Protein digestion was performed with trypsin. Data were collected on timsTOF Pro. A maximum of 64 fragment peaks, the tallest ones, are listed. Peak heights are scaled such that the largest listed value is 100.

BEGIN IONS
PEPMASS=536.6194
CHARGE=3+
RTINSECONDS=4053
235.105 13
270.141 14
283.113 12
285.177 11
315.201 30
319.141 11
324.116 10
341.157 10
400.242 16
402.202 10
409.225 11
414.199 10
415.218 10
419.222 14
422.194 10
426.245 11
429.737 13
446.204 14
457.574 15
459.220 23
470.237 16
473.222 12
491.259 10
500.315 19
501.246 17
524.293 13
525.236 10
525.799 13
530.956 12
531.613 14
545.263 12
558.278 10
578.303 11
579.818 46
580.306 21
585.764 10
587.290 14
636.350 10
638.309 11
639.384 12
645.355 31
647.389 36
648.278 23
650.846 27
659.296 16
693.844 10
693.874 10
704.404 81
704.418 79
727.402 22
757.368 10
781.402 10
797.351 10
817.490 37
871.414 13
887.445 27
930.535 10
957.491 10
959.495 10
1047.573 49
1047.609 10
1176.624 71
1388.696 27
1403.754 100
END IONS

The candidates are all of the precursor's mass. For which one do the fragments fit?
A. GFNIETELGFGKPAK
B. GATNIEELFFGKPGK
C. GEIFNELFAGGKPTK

The peptide is GFNIETELGFGKPAK (A).

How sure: secure, 99%
Matched peaks:
ion	m/z
y3	315.201
b3	319.141
IETE internal	473.222
y5	500.315
y10^2	524.293
y11-H2O^2	579.818
y11-NH3^2	580.306
y12-H2O^2	636.350
y12^2	645.355
y6	647.389
y13-NH3^2	693.874
y7	704.404
y8	817.490
y10	1047.573
y11	1176.624
y13	1403.754